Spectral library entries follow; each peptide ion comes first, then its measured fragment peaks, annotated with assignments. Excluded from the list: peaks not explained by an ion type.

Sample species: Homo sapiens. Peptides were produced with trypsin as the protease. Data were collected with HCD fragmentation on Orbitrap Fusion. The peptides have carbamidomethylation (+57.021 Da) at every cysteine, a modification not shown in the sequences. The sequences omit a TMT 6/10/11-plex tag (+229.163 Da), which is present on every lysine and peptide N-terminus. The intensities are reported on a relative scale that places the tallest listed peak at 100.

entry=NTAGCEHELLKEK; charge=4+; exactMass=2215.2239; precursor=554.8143
(102.055 : 6) [E immonium]
(110.071 : 40) [H immonium]
(133.043 : 6) [C(cam) immonium]
(230.170 : 18) [whole tag]
(239.114 : 4) [internal EH-CO]
(249.098 : 3) [internal EH-H2O]
(267.109 : 7) [internal EH]
(344.213 : 5) [b1]
(376.276 : 8) [y1]
(431.792 : 18) [y3 2+]
(445.261 : 10) [b2]
(452.287 : 23) [y7 3+]
(488.335 : 39) [y4 2+]
(491.227 : 2) [b7-H2O 2+]
(495.304 : 3) [y8 3+]
(500.230 : 34) [b7 2+]
(505.318 : 12) [y2]
(516.299 : 15) [b3]
(544.877 : 80) [y5 2+]
(548.647 : 3) [y9 3+]
(550.312 : 28) [precursor-H2O 4+]
(550.562 : 22) [precursor-NH3 4+]
(564.751 : 41) [b8 2+]
(567.651 : 4) [y10 3+]
(571.312 : 6) [b11 3+]
(573.320 : 24) [b4]
(591.331 : 3) [y11 3+]
(600.394 : 7) [y6-H2O 2+]
(609.398 : 100) [y6 2+]
(614.327 : 3) [b12 3+]
(621.292 : 11) [b9 2+]
(625.013 : 3) [y12 3+]
(677.927 : 39) [y7 2+]
(705.356 : 7) [a5]
(733.352 : 23) [b5]
(733.441 : 2) [y8-H2O 2+]
(742.450 : 10) [y8 2+]
(822.464 : 3) [y9 2+]
(834.399 : 13) [a6]
(850.975 : 6) [y10 2+]
(862.394 : 56) [b6]
(862.581 : 2) [y3]
(886.495 : 3) [y11 2+]
END
Match probability: 99%

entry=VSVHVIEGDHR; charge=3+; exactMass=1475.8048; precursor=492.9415
(110.071 : 96) [H immonium]
(158.092 : 2) [y1-NH3]
(175.119 : 23) [y1]
(185.165 : 5) [internal VI-CO]
(209.139 : 2) [internal VH-CO]
(213.160 : 2) [internal VI]
(230.170 : 26) [whole tag]
(237.134 : 2) [internal VH]
(294.167 : 4) [y2-H2O]
(295.151 : 3) [y2-NH3]
(301.243 : 3) [a1]
(312.178 : 89) [y2]
(326.702 : 92) [b4 2+]
(329.239 : 9) [b1]
(363.679 : 2) [y6 2+]
(367.229 : 4) [b5-H2O 2+]
(376.237 : 20) [b5 2+]
(398.259 : 2) [b2-H2O]
(415.182 : 2) [internal IEGD]
(416.270 : 17) [b2]
(432.779 : 4) [b6 2+]
(481.744 : 2) [y8 2+]
(484.226 : 12) [y4]
(487.344 : 13) [a3]
(497.296 : 2) [b7 2+]
(497.331 : 10) [b3-H2O]
(515.339 : 100) [b3]
(525.812 : 2) [b8 2+]
(574.323 : 2) [b9-H2O 2+]
(583.324 : 9) [b9 2+]
(595.259 : 4) [y5-H2O]
(613.269 : 32) [y5]
(624.406 : 7) [a4]
(651.855 : 2) [b10 2+]
(652.399 : 39) [b4]
(708.342 : 2) [y6-H2O]
(709.328 : 4) [y6-NH3]
(726.354 : 53) [y6]
(751.468 : 4) [b5]
(825.423 : 21) [y7]
(1165.639 : 2) [b9]
END
Match probability: 99%

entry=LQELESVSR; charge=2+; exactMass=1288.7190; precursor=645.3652
(102.055 : 6) [E immonium]
(112.087 : 5) [R-NH3 immonium]
(158.092 : 11) [y1-NH3]
(175.119 : 49) [y1]
(230.170 : 100) [whole tag]
(245.124 : 21) [y2-NH3]
(262.151 : 6) [y2]
(315.259 : 19) [a1]
(343.254 : 30) [b1]
(448.251 : 35) [y4]
(471.313 : 19) [b2]
(572.358 : 7) [a3]
(577.296 : 8) [y5]
(600.355 : 34) [b3]
(636.364 : 36) [precursor-H2O 2+]
(690.379 : 21) [y6]
(713.442 : 22) [b4]
(802.392 : 10) [y7-NH3]
(814.483 : 4) [a5]
(819.420 : 11) [y7]
(842.483 : 46) [b5]
(911.506 : 18) [b6-H2O]
(929.519 : 34) [b6]
(947.479 : 46) [y8]
(1000.584 : 4) [a7]
(1010.575 : 12) [b7-H2O]
(1028.582 : 11) [b7]
(1115.605 : 24) [b8]
END
Match probability: 99%

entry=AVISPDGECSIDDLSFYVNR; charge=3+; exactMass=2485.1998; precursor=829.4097
(102.055 : 10) [E immonium]
(120.081 : 10) [F immonium]
(133.043 : 16) [C(cam) immonium]
(136.076 : 12) [Y immonium]
(173.129 : 6) [internal IS-CO]
(175.119 : 18) [y1]
(187.071 : 6) [internal GE]
(201.124 : 6) [internal IS]
(213.087 : 10) [internal PD]
(230.170 : 14) [whole tag]
(270.108 : 11) [internal PDG]
(272.136 : 7) [y2-NH3]
(289.162 : 18) [y2]
(301.207 : 8) [b1]
(388.230 : 17) [y3]
(399.150 : 13) [internal PDGE]
(400.275 : 22) [b2]
(431.177 : 6) [internal SIDD]
(513.360 : 49) [b3]
(551.294 : 25) [y4]
(582.381 : 13) [b4-H2O]
(600.392 : 100) [b4]
(698.362 : 25) [y5]
(785.395 : 56) [y6]
(812.474 : 34) [b6]
(869.493 : 25) [b7]
(898.480 : 29) [y7]
(970.540 : 8) [a8]
(998.534 : 38) [b8]
(1013.505 : 28) [y8]
(1110.524 : 5) [y9-H2O]
(1128.532 : 70) [y9]
(1158.564 : 10) [b9]
(1227.588 : 16) [b10-H2O]
(1241.617 : 16) [y10]
(1245.601 : 10) [b10]
(1328.654 : 21) [y11]
(1488.683 : 8) [y12]
(1588.747 : 5) [b13]
END
Match probability: 99%